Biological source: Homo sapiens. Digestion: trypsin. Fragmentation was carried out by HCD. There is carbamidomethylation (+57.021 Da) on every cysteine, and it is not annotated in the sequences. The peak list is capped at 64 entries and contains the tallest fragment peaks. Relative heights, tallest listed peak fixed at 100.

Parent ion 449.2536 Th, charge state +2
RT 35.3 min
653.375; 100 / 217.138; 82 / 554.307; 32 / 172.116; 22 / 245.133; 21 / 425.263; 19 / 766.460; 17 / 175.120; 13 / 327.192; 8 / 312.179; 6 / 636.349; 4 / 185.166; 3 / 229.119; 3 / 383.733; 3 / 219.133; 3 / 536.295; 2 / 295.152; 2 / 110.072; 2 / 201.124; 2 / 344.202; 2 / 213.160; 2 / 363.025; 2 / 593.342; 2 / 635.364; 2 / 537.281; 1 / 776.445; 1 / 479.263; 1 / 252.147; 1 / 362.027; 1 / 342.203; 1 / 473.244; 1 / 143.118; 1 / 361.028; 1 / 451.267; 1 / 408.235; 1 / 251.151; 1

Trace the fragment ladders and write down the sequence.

In neutral form, the 2+ precursor at m/z 449.2536 has a mass of 896.493 Da.

y series, C-terminal residue first, counted from water plus a proton (19.018):
y1 175.120: +156.102 = R
y2 312.179: +137.059 = H
y3 425.263: +113.084 = L/I
y4 554.307: +129.044 = E
y5 653.375: +99.068 = V
y6 766.460: +113.085 = L/I
What remains between the final y ion and the whole peptide (MH+)? 131.04 = M

b series, read from the N-terminus, beginning at a proton (1.007):
b2 245.133: +244.126 = perhaps F + P, or L/I + M (order unknown)
b3 344.202: +99.069 = V
b4 473.244: +129.042 = E
Spacing between the final b ion and MH+ minus water: 406.25 = a stretch that the mass alone does not identify

matched_peptide = MIVELHR; calculated_mass = 896.490 Da. The mass differences alone cannot distinguish L from I.

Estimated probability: 99%
Explained peaks: 175.120 -> y1, 312.179 -> y2, 425.263 -> y3, 554.307 -> y4, 653.375 -> y5, 327.192 -> y5^2, 766.460 -> y6, 383.733 -> y6^2, 245.133 -> b2, 344.202 -> b3, 473.244 -> b4, 295.152 -> y2-NH3, 408.235 -> y3-NH3, 536.295 -> y4-H2O, 537.281 -> y4-NH3, 635.364 -> y5-H2O, 636.349 -> y5-NH3, 217.138 -> a2, 185.166 -> int. IV-CO, 201.124 -> int. VE-CO, 213.160 -> int. IV, 229.119 -> int. VE, 251.151 -> int. LH, 342.203 -> int. IVE, 479.263 -> int. VELH, 110.072 -> imm H